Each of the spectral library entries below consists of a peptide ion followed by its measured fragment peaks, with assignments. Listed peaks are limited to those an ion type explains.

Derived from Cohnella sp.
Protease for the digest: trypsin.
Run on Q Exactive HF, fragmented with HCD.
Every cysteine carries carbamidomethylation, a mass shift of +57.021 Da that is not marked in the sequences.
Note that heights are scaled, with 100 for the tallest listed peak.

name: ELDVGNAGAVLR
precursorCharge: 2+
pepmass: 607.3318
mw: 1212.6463
102.056;10.5 = a1
129.103;29.9 = VG-CO internal
143.118;23.9 = AV-CO internal
157.098;6.1 = VG internal
171.113;19.1 = AV internal
175.119;18.6 = y1
187.108;15.0 = DV-CO internal
215.103;5.5 = DV internal
215.139;46.0 = a2
225.124;20.9 = b2-H2O
228.135;18.9 = GAV internal
243.134;11.5 = b2
272.125;3.9 = DVG internal
288.204;9.3 = y2
340.151;33.2 = b3-H2O
358.163;20.1 = b3
387.274;6.7 = y3
439.220;4.8 = b4-H2O
515.332;27.5 = y5
586.368;20.6 = y6
681.321;3.7 = b7-H2O
700.413;19.0 = y7
740.406;10.3 = y8-NH3
757.433;100.0 = y8
856.500;18.2 = y9
971.529;40.9 = y10
Confidence: 99%

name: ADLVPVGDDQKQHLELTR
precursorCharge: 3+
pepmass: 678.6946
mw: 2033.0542
169.134;7.8 = VP-CO internal
175.119;6.3 = y1
187.072;4.7 = b2
197.129;6.1 = VP internal
254.150;3.0 = PVG internal
272.162;6.3 = a3
300.156;55.2 = b3
389.251;3.1 = y3
399.222;7.1 = b4
484.204;3.4 = PVGDD internal
720.363;12.8 = y12 2+
720.869;13.4 = y12 2+ 13C
768.442;4.3 = y6
769.898;10.2 = y13 2+
809.917;9.7 = y14-NH3 2+
818.427;100.0 = y14 2+
896.497;4.8 = y7
Confidence: 99%

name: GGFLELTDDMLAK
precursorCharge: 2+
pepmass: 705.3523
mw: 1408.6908
120.081;100.0 = Imm-F
129.103;19.0 = y1-H2O
130.087;10.2 = y1-NH3
147.113;20.0 = y1
197.130;7.3 = LT-H2O internal
201.124;14.2 = y2-NH3
215.139;13.6 = LT internal
218.150;14.4 = y2
243.135;19.4 = LE internal
261.160;10.1 = FL internal
262.119;73.1 = b3
331.233;7.5 = y3
347.209;19.0 = a4
362.104;7.3 = DDM internal
375.204;17.2 = b4
462.276;7.8 = y4
476.250;7.3 = a5
504.247;10.5 = b5
577.302;16.4 = y5
692.331;13.3 = y6
793.379;45.3 = y7
906.460;57.6 = y8
1017.507;11.2 = y9-H2O
1035.510;60.8 = y9
1148.580;13.3 = y10
Confidence: 99%

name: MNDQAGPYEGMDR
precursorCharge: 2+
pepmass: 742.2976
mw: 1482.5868
104.053;40.1 = Imm-M
175.120;16.1 = y1
244.094;12.0 = DQ internal
246.091;25.8 = b2
315.131;8.6 = DQA internal
361.118;24.9 = b3
472.150;12.3 = b4-NH3
478.209;21.3 = y4
560.216;12.7 = b5
607.256;10.1 = y5
867.372;37.7 = y7
924.390;100.0 = y8
995.431;46.6 = y9
1123.502;9.8 = y10
1238.497;21.4 = y11
Confidence: 90%

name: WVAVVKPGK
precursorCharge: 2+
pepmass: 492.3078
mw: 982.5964
129.103;47.9 = y1-H2O
130.087;4.2 = y1-NH3
147.113;6.2 = y1
159.092;27.5 = Imm-W
258.161;100.0 = a2
270.182;11.4 = VAV internal
286.155;30.3 = b2
301.188;32.1 = y3
357.192;10.1 = b3
369.250;4.0 = VAVV internal
398.276;3.7 = AVVK internal
429.285;10.6 = y4
528.351;13.2 = y5
627.422;13.0 = y6
698.457;86.1 = y7
797.524;12.4 = y8
Confidence: 99%

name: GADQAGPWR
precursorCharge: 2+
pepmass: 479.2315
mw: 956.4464
101.071;35.1 = a2
129.066;34.0 = b2
155.082;8.8 = GP internal
172.108;4.6 = QA-CO internal
175.119;22.7 = y1
187.072;3.4 = AD internal
200.103;6.7 = QA internal
216.098;2.9 = a3
226.082;5.5 = b3-H2O
244.093;52.8 = b3
258.142;4.2 = y4 2+
315.130;9.8 = ADQ internal
354.141;2.9 = b4-H2O
355.125;4.6 = b4-NH3
361.202;4.2 = y2
372.151;7.1 = b4
406.689;6.2 = y7-NH3 2+
426.165;5.0 = b5-NH3
441.225;3.4 = y3-NH3
443.189;5.5 = b5
458.252;23.7 = y3
498.246;4.5 = y4-NH3
515.272;100.0 = y4
586.310;84.5 = y5
697.342;14.6 = y6-NH3
714.367;18.2 = y6
812.377;4.4 = y7-NH3
829.398;23.9 = y7
Confidence: 99%